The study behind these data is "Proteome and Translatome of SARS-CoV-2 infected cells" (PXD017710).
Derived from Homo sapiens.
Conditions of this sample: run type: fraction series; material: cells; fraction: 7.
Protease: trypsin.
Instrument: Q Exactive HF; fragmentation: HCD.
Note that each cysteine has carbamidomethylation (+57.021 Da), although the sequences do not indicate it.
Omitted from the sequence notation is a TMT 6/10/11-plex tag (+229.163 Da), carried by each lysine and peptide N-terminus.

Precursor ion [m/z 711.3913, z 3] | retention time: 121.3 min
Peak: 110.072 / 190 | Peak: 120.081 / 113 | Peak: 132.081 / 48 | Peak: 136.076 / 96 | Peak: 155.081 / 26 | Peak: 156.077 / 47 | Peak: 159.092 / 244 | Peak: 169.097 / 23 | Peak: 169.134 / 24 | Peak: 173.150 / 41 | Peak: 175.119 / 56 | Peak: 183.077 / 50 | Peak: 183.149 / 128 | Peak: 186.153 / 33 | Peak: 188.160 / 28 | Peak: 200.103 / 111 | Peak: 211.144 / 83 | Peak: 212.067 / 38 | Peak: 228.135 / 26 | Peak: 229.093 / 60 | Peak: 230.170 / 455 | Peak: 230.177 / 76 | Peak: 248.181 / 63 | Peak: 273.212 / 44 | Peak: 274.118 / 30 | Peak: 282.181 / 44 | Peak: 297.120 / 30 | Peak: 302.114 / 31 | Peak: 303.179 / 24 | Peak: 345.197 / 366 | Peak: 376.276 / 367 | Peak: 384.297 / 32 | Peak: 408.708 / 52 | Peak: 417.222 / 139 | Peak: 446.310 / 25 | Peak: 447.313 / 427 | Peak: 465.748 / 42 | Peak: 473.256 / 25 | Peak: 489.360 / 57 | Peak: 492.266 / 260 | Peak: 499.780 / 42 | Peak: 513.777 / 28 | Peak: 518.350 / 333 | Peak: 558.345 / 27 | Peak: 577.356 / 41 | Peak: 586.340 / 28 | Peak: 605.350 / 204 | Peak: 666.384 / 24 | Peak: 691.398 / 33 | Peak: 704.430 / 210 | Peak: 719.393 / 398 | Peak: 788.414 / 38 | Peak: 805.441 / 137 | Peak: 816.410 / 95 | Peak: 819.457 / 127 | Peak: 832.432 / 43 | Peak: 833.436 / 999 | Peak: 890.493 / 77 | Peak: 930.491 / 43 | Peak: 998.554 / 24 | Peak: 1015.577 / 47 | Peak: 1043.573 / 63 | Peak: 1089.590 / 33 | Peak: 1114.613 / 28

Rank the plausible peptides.
N(+0.98)FINNPLAQADWAAK
Certainty: 0.99

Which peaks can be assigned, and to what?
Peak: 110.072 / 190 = ? | Peak: 120.081 / 113 = imm. F | Peak: 132.081 / 48 = ? | Peak: 136.076 / 96 = ? | Peak: 155.081 / 26 = ? | Peak: 156.077 / 47 = ? | Peak: 159.092 / 244 = imm. W | Peak: 169.097 / 23 = ? | Peak: 169.134 / 24 = ? | Peak: 173.150 / 41 = ? | Peak: 175.119 / 56 = ? | Peak: 183.077 / 50 = ? | Peak: 183.149 / 128 = int(PL-CO) | Peak: 186.153 / 33 = ? | Peak: 188.160 / 28 = ? | Peak: 200.103 / 111 = int(AQ) | Peak: 211.144 / 83 = int(PL) | Peak: 212.067 / 38 = ? | Peak: 228.135 / 26 = int(IN) | Peak: 229.093 / 60 = int(NN) | Peak: 230.170 / 455 = intact tag | Peak: 230.177 / 76 = ? | Peak: 248.181 / 63 = ? | Peak: 273.212 / 44 = ? | Peak: 274.118 / 30 = int(DW-CO) | Peak: 282.181 / 44 = int(PLA) | Peak: 297.120 / 30 = ? | Peak: 302.114 / 31 = int(DW) | Peak: 303.179 / 24 = ? | Peak: 345.197 / 366 = b1 | Peak: 376.276 / 367 = y1 | Peak: 384.297 / 32 = ? | Peak: 408.708 / 52 = ? | Peak: 417.222 / 139 = ? | Peak: 446.310 / 25 = ? | Peak: 447.313 / 427 = y2 | Peak: 465.748 / 42 = ? | Peak: 473.256 / 25 = ? | Peak: 489.360 / 57 = ? | Peak: 492.266 / 260 = b2 | Peak: 499.780 / 42 = ? | Peak: 513.777 / 28 = ? | Peak: 518.350 / 333 = y3 | Peak: 558.345 / 27 = ? | Peak: 577.356 / 41 = a3 | Peak: 586.340 / 28 = ? | Peak: 605.350 / 204 = b3 | Peak: 666.384 / 24 = ? | Peak: 691.398 / 33 = a4 | Peak: 704.430 / 210 = y4 | Peak: 719.393 / 398 = b4 | Peak: 788.414 / 38 = ? | Peak: 805.441 / 137 = a5 | Peak: 816.410 / 95 = b5-NH3 | Peak: 819.457 / 127 = y5 | Peak: 832.432 / 43 = ? | Peak: 833.436 / 999 = b5 | Peak: 890.493 / 77 = y6 | Peak: 930.491 / 43 = b6 | Peak: 998.554 / 24 = ? | Peak: 1015.577 / 47 = a7 | Peak: 1043.573 / 63 = b7 | Peak: 1089.590 / 33 = y8 | Peak: 1114.613 / 28 = b8

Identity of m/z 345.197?
That peak, m/z 345.197, is b1: the first residue (N), charge 1+.